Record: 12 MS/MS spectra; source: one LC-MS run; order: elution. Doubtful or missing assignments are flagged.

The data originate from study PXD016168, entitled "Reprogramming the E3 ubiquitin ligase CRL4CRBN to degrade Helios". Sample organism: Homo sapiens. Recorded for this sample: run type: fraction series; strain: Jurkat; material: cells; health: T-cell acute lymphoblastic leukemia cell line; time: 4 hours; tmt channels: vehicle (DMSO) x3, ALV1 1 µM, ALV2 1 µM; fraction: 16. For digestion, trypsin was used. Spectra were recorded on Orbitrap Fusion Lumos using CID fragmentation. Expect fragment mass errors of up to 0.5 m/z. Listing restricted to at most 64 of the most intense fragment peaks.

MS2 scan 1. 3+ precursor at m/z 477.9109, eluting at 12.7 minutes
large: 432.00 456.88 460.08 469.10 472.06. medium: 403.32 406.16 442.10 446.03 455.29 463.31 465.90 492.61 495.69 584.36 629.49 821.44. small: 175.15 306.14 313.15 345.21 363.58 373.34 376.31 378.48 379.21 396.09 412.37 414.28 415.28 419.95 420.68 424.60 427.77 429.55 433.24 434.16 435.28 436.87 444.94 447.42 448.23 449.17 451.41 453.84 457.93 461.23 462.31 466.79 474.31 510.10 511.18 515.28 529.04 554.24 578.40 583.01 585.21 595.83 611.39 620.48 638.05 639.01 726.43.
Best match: [+229.1629]-GQYQDHAIDR
Probability: 75%
Other candidates: other 25%
Ions assigned: y1 at 175.15, y3 at 403.32, y7^2 at 427.77, precursor-18^3 at 472.06, y4 at 474.31, b7^2 at 515.28, b3 at 578.40, y5 at 611.39, b9^2 at 629.49, y6 at 726.43, b5 at 821.44

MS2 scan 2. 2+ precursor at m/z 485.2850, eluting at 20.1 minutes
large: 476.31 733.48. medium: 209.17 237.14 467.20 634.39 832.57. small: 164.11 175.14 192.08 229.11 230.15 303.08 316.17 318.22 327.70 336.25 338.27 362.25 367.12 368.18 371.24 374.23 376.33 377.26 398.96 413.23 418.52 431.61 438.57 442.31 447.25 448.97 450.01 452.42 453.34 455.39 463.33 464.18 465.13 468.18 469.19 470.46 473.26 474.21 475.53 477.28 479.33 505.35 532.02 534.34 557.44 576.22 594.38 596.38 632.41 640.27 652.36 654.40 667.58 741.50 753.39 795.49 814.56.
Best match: no confident match

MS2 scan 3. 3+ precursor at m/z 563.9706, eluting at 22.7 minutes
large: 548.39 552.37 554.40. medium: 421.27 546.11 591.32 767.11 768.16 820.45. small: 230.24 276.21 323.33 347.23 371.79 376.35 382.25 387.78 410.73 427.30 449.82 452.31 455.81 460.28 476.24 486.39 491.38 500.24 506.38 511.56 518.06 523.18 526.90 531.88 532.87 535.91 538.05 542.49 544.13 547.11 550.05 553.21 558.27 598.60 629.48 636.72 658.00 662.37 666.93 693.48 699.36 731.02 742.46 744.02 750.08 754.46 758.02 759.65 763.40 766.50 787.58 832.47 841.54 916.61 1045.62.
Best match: not identified

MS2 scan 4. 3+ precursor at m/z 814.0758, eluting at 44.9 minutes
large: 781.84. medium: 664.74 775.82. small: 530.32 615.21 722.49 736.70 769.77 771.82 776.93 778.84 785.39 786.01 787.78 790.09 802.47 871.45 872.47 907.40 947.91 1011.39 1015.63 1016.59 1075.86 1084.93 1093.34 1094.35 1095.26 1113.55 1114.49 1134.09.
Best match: no reliable match

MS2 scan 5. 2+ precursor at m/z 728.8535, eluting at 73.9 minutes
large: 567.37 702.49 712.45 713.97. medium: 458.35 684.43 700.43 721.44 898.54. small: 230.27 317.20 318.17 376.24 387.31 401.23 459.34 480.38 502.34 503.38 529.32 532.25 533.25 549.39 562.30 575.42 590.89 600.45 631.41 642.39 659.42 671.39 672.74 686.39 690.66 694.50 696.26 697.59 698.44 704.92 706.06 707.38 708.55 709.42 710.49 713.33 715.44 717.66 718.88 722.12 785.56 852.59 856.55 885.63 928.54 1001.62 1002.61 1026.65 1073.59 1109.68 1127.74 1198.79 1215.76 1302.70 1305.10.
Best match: no peptide assigned

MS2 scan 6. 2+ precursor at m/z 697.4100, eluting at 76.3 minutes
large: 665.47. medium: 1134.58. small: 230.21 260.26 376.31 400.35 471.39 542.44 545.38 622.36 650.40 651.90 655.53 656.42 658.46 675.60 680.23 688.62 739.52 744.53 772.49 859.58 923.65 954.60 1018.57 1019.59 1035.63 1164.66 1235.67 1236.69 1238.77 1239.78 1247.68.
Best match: [+229.1629]-GLAAITM[+15.9949]DK[+229.1629]
Probability: 90%
Other candidates: nothing close
Elemental formula: C55[13C]8H110N12[15N]2O18S; Intensity explained: 14%; Order not fixed by the main ion series: G1-L2, T6-D8
Ions assigned: y1 at 376.31, b2 at 400.35, b3 at 471.39, b4 at 542.44, b5 at 655.53, b5 M+1 at 656.42, precursor-18^2 at 688.62, b8 at 1018.57, b8 M+1 at 1019.59

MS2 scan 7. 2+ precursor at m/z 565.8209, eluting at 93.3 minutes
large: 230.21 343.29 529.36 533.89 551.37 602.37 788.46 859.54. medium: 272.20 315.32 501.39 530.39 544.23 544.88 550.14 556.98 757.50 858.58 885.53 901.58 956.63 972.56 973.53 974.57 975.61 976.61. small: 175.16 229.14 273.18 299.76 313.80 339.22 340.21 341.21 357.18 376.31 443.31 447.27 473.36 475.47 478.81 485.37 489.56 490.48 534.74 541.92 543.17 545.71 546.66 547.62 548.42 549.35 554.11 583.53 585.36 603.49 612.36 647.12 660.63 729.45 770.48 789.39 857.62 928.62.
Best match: [+229.1629]-LWPMQAR
Probability: 75%
Other candidates: other 25%
Ions assigned: y1 at 175.16, y2-17 at 229.14, a1 at 315.32, b1 at 343.29, y3-17 at 357.18, a2 at 501.39, b2 at 529.36, b2 M+1 at 530.39, precursor-18^2 at 556.98, y5-17 at 585.36, y5 at 602.37, y5 M+1 at 603.49, a4 at 729.45, b4 at 757.50, y6-18 at 770.48, y6 at 788.46, y6 M+1 at 789.39, b5 at 885.53, a6 at 928.62, b6 at 956.63

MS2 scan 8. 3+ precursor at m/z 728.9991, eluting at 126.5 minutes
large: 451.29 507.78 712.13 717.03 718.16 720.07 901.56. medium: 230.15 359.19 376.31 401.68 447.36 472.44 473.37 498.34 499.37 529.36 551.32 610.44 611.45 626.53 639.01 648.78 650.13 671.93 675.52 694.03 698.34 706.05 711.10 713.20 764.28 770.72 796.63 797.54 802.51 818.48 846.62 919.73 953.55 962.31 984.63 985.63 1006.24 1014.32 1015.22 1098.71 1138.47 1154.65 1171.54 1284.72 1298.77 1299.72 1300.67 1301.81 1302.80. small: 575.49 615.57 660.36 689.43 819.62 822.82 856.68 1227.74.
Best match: not identified

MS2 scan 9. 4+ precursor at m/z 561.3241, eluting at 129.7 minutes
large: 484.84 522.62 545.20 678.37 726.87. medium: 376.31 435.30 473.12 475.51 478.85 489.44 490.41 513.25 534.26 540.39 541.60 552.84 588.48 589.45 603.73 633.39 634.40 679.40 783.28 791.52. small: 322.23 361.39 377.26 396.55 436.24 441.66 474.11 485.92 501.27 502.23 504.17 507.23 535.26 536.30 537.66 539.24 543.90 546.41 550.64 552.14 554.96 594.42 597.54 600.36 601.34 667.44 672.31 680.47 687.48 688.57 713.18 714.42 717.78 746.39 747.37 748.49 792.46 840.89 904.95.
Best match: no confident match

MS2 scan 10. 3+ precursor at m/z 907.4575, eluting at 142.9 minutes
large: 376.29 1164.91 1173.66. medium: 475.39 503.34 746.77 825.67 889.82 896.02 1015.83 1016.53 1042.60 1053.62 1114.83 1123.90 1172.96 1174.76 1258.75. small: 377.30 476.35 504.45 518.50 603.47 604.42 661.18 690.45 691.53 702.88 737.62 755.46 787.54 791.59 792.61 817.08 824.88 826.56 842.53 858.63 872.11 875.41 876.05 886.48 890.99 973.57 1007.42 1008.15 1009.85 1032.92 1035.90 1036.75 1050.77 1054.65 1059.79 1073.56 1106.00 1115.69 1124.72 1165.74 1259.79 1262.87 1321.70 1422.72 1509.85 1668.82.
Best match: no confident match

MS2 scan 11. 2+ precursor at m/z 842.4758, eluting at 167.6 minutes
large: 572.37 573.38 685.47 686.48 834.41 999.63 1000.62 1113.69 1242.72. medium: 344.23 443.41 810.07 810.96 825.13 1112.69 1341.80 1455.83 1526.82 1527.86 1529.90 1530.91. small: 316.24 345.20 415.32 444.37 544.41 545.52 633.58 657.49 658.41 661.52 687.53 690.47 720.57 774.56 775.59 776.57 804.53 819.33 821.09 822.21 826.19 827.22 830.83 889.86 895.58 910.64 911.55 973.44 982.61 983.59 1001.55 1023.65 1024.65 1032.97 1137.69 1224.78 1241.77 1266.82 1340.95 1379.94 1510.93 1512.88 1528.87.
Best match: [+229.1629]-NVEIPQLNQLMR
Probability: 99%
Other candidates: nothing close
Elemental formula: C70[13C]4H127N20[15N]O21S; Intensity explained: 42%; Order not fixed by the main ion series: P5-Q6, Q9-R12
Ions assigned: a1 at 316.24, b1 at 344.23, a2 at 415.32, b2 at 443.41, a3 at 544.41, b3 at 572.37, b3 M+1 at 573.38, a4 at 657.49, y5 at 661.52, b4 at 685.47, y6 at 774.56, precursor-17^2 at 834.41, b6 at 910.64, y8-17 at 982.61, y8 at 999.63, b7 at 1023.65, y9 at 1112.69, b8 at 1137.69, y10-17 at 1224.78, y10 at 1241.77

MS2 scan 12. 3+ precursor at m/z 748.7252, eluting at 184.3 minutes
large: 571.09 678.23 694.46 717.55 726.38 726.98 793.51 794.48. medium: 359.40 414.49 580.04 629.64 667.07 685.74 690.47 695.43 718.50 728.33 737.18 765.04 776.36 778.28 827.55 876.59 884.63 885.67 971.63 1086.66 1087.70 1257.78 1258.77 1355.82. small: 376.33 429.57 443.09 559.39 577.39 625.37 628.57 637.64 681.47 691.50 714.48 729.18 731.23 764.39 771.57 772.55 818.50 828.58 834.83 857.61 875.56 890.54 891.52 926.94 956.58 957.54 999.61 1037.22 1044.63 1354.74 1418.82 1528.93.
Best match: not identified